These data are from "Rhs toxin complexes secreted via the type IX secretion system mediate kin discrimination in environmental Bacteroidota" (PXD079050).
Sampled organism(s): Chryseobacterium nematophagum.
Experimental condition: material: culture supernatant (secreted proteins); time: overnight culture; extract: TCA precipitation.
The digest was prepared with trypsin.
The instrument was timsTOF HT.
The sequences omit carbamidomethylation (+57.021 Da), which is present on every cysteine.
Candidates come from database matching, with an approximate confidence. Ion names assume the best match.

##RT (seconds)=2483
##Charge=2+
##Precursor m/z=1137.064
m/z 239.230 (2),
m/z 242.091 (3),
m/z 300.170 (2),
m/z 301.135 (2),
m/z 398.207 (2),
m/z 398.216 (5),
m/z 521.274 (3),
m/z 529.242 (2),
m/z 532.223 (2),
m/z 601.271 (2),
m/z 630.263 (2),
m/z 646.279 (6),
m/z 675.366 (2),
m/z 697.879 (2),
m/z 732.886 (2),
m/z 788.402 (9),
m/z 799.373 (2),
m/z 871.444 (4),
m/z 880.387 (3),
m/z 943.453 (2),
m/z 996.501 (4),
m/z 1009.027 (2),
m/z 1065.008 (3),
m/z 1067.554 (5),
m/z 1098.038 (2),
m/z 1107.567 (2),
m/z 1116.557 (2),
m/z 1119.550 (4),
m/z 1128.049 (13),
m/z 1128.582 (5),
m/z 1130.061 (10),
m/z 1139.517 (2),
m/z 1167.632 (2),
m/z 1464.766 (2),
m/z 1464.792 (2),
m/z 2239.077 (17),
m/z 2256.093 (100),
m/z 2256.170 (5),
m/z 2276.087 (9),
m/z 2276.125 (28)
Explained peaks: y3 at 398.216, y6 at 788.402, y8 at 996.501, y13 at 1464.766, y13++ at 732.886, b6 at 646.279, b8 at 880.387, precursor-H2O++ at 1128.049
Leading candidate: QMGTDIYANLVAAHNLYHNK (probable, 90%)
Modified residues: none; Molecular formula: C100H153N29O30S; Calculated monoisotopic mass: 2272.1059 Da; From protein: Type III pantothenate kinase (coaX, A0A3M7TJH1); Taxon: Chryseobacterium nematophagum; Measured neutral mass: 2272.113 Da